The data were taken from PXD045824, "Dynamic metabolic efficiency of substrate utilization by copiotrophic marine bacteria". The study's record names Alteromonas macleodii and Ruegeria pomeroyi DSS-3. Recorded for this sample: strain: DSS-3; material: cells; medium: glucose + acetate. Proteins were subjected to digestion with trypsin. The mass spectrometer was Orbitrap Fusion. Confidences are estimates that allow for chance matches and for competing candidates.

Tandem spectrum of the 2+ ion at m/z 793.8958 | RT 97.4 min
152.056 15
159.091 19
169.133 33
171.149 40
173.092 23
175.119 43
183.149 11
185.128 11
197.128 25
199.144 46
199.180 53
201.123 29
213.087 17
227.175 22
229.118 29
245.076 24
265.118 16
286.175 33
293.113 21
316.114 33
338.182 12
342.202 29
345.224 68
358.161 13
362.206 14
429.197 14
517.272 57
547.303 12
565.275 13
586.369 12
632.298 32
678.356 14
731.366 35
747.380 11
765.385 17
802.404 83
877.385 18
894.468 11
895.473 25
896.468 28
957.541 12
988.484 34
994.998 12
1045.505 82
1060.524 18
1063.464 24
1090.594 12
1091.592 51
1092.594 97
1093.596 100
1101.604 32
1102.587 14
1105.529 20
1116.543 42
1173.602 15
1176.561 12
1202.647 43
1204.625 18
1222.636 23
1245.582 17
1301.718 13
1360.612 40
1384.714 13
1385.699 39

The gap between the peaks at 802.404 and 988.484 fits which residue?
The observed gap, 186.080, agrees with the residue mass of tryptophan (W), 186.079.

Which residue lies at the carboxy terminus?
That is arginine (R).

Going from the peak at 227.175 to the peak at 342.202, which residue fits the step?
The distance between the peaks is 115.027, which fits the residue mass of aspartate (D), 115.027.

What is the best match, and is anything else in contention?
LLDEAGWAVDGDGIR
Certainty: confident
Close rivals: none found

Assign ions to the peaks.
| m/z | ion |
|---|---|
| 159.091 | imm. W |
| 175.119 | y1 |
| 199.180 | a2 |
| 227.175 | b2 |
| 316.114 | internal-DEA |
| 342.202 | b3 |
| 345.224 | y3 |
| 358.161 | internal-LDE |
| 429.197 | internal-LDEA |
| 517.272 | y5 |
| 632.298 | y6 |
| 731.366 | y7 |
| 802.404 | y8 |
| 988.484 | y9 |
| 1045.505 | y10 |
| 1116.543 | y11 |
| 1245.582 | y12 |
| 1360.612 | y13 |
Looks chimeric with: HVEAQLSPDAGVIWDNDLEGSK/3 at m/z 794.05, with b5 565.275, b6 678.356, b7 765.385, y8 877.385, y9 1063.464, b11 1105.529